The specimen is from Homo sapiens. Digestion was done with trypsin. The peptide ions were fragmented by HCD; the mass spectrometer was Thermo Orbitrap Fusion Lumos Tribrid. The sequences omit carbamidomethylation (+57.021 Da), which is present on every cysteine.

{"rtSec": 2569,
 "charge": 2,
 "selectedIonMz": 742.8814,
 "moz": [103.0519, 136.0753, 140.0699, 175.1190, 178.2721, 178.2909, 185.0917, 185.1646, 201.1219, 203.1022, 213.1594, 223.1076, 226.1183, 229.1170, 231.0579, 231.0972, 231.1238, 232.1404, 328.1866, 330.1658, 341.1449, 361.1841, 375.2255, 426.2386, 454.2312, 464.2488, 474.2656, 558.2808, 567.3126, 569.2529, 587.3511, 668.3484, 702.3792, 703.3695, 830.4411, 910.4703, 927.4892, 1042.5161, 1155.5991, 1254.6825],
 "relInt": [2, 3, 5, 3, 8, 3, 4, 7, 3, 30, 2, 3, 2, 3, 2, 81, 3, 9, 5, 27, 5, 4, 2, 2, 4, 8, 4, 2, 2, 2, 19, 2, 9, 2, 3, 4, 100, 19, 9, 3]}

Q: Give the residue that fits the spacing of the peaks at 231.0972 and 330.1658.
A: The gap equals 99.0686 and corresponds to valine (V), which has a residue mass of 99.0684.

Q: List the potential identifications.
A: TEVIDPQDLLEGR (prob. 99%)

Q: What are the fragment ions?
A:
175.1190,y1
185.1646,int. VI-CO
201.1219,int. EV-CO
203.1022,a2
213.1594,int. VI
226.1183,int. PQ
229.1170,int. EV
231.0972,b2
232.1404,y2
328.1866,int. VID
330.1658,b3
341.1449,int. DPQ
361.1841,y3
454.2312,int. IDPQ
464.2488,y8++
474.2656,y4
558.2808,b5
567.3126,int. PQDLL
587.3511,y5
702.3792,y6
830.4411,y7
910.4703,y8-NH3
927.4892,y8
1042.5161,y9
1155.5991,y10

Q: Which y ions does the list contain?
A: y1, y2, y3, y4, y5, y6, y7, y8, y9 and y10.

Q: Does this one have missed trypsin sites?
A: No.

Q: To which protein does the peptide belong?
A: Syndecan-4 (SDC4, P31431), residues 24 to 36.

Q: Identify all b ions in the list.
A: b2, b3 and b5.